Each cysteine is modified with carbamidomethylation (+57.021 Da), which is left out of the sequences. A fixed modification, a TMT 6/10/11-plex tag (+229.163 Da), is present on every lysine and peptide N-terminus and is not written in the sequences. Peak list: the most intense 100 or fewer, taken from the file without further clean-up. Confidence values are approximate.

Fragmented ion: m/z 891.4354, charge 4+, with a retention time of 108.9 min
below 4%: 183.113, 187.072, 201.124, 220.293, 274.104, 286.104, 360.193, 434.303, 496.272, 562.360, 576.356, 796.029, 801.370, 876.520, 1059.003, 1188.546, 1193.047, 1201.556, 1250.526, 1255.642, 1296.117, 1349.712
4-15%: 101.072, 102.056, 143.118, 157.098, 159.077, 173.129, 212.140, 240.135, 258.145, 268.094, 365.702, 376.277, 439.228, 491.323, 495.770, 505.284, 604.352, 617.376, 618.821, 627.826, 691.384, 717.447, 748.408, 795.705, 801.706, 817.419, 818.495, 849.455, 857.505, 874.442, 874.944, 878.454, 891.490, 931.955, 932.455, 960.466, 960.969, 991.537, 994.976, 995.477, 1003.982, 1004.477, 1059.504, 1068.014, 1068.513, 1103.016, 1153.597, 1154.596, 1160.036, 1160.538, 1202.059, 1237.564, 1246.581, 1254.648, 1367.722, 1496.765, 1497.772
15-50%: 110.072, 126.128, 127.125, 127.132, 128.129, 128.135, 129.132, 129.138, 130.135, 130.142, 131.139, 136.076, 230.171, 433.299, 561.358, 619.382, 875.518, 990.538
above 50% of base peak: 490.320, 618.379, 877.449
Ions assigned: 101.072 immonium Q, 102.056 immonium E, 110.072 immonium H, 126.128 tag reporter, 127.125 tag reporter, 127.132 tag reporter, 128.129 tag reporter, 128.135 tag reporter, 129.132 tag reporter, 129.138 tag reporter, 130.135 tag reporter, 130.142 tag reporter, 131.139 tag reporter, 136.076 immonium Y, 157.098 int(VG), 159.077 int(GT), 173.129 int(TV-CO), 183.113 int(TV-H2O), 187.072 int(GE), 201.124 int(TV), 230.171 cleaved tag, 240.135 int(VGT-H2O), 258.145 int(VGT), 274.104 int(SGE), 376.277 y1, 433.299 y2, 434.303 y2 iso1, 490.320 y3, 491.323 y3 iso1, 505.284 b3, 561.358 y4, 562.360 y4 iso1, 576.356 a4, 604.352 b4, 618.379 y5, 619.382 y5 iso1, 691.384 b5, 717.447 y6, 748.408 b6, 817.419 b13²⁺, 818.495 y7, 849.455 a7, 857.505 y8-H2O, 874.442 b14²⁺, 874.944 b14²⁺ iso1, 875.518 y8, 876.520 y8 iso1, 877.449 b7, 878.454 b7 iso1, 931.955 b15²⁺, 932.455 b15²⁺ iso1, 960.466 b16²⁺, 960.969 b16²⁺ iso1, 990.538 b8, 991.537 b8 iso1, 994.976 b17-H2O²⁺, 995.477 b17-NH3²⁺, 1003.982 b17²⁺, 1004.477 b17²⁺ iso1, 1059.003 b18-H2O²⁺, 1059.504 b18-NH3²⁺, 1068.014 b18²⁺, 1068.513 b18²⁺ iso1, 1153.597 b9, 1154.596 b9 iso1, 1160.036 b20-H3PO4²⁺, 1160.538 b20-H3PO4²⁺ iso1, 1254.648 b10, 1255.642 b10 iso1, 1349.712 b11-H2O, 1367.722 b11, 1496.765 b12, 1497.772 b12 iso1
Matches:
#1 STSVSGEIYTLEHNDGSQS[+79.9663]DTAVGTVGAGGK [50%]
#2 STSVSGEIYTLEHNDGS[+79.9663]QSDTAVGTVGAGGK [45%]
Same sequence; the site is what is uncertain.
From protein: Regulating synaptic membrane exocytosis protein 1 (Rims1, Q99NE5); Organism: Mus musculus; Observed mass: 3561.712 Da

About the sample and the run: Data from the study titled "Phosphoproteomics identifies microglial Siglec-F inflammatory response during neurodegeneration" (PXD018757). Taxon: Mus musculus. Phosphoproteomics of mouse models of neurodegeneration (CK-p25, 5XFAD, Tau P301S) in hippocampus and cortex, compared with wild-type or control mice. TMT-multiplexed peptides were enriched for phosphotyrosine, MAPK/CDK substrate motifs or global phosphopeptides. Sample details: method: TMT labelled, phosphopeptide enrichment, LC-MS/MS. Proteins were digested with trypsin. Fragmented using HCD.